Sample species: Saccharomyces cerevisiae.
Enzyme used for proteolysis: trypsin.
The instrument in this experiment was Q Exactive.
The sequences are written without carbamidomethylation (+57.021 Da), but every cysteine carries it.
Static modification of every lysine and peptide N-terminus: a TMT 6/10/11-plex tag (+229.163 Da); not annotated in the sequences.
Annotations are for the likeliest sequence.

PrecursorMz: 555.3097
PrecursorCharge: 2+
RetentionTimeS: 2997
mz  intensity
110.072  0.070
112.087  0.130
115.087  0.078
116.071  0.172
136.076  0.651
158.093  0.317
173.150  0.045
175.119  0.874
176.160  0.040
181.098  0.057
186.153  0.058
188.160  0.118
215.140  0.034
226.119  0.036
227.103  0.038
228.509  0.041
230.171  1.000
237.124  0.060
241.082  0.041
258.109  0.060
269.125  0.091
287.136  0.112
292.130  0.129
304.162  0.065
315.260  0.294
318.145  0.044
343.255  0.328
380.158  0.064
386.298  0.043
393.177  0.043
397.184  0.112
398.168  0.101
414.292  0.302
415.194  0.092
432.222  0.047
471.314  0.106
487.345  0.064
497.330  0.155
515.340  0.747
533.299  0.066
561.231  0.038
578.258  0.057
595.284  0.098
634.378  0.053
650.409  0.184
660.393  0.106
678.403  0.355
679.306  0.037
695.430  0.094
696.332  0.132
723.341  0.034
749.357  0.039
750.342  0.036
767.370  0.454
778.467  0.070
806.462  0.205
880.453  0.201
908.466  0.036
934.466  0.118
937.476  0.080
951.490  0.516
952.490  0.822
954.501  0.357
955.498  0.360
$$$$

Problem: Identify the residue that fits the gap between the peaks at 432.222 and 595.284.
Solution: The gap is 163.062, which matches tyrosine (Y), residue mass 163.063.

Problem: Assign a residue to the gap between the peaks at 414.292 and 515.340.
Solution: The match is threonine (T): gap 101.048, residue mass 101.048.

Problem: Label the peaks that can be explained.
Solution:
| m/z | ion |
|---|---|
| 175.119 | y1 |
| 304.162 | y2 |
| 432.222 | y3 |
| 595.284 | y4 |
| 696.332 | y5 |
| 767.370 | y6 |
| 343.255 | b1 |
| 414.292 | b2 |
| 515.340 | b3 |
| 678.403 | b4 |
| 806.462 | b5 |
| 158.093 | y1-NH3 |
| 287.136 | y2-NH3 |
| 415.194 | y3-NH3 |
| 578.258 | y4-NH3 |
| 679.306 | y5-NH3 |
| 749.357 | y6-H2O |
| 750.342 | y6-NH3 |
| 497.330 | b3-H2O |
| 660.393 | b4-H2O |
| 315.260 | a1 |
| 386.298 | a2 |
| 487.345 | a3 |
| 650.409 | a4 |
| 778.467 | a5 |
| 258.109 | QE internal |
| 292.130 | YQ internal |
| 393.177 | TYQ internal |
| 112.087 | immonium R-NH3 |
| 136.076 | immonium Y |
| 230.171 | tag ion |

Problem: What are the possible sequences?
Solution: IATYQER
P(correct): 99%

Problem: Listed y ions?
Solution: y1, y2, y3, y4, y5 and y6.

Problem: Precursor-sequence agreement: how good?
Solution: The calculated m/z equals 555.3113; accordingly, the error equals -2.8 ppm.

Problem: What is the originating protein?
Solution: Glyceraldehyde-3-phosphate dehydrogenase 1 (TDH1, P00360), residues 72 to 78 (not unique: other genes encoding it, 1).